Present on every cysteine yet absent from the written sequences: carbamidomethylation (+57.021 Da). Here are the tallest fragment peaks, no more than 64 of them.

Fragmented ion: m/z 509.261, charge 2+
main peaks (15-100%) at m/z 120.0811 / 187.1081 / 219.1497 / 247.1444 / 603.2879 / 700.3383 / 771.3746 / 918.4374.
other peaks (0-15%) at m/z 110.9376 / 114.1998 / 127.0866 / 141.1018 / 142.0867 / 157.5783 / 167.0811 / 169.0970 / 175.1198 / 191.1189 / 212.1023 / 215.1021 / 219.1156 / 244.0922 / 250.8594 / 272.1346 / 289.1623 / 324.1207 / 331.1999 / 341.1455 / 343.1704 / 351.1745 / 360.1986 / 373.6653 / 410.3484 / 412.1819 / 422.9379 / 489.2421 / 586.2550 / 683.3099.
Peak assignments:
mz,ion
175.12,y1 +R
289.16,y2 +N
360.20,y3 +A
489.24,y4 +E
603.29,y5 +N
700.34,y6 +P
771.37,y7 +A
918.44,y8 +F
247.14,b2 +VF
272.13,y2-NH3
343.17,y3-NH3
586.26,y5-NH3
683.31,y6-NH3
219.15,a2
141.10,int. AP-CO
169.10,int. AP
212.10,int. PN
244.09,int. NE
341.15,int. PNE
412.18,int. APNE
120.08,F immonium
Match: VFAPNEANR
ID confidence: high
Molecular formula: C44H68N14O14; Matched intensity: 86%; Cleavages seen: 8 of 8; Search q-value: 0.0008; From protein: CstA N-terminal domain-containing protein (HMPREF9195_01249, A0AA87NMK2); Location: 25-33; Observed mass: 1016.507 Da; Residues whose order the peaks leave open: none

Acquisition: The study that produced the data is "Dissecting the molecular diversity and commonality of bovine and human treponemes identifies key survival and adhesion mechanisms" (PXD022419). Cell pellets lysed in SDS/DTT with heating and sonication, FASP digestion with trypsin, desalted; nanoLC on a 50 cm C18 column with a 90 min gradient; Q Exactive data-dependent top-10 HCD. The sample: material: cell pellet. The sample was digested using trypsin. The data come from Q Exactive.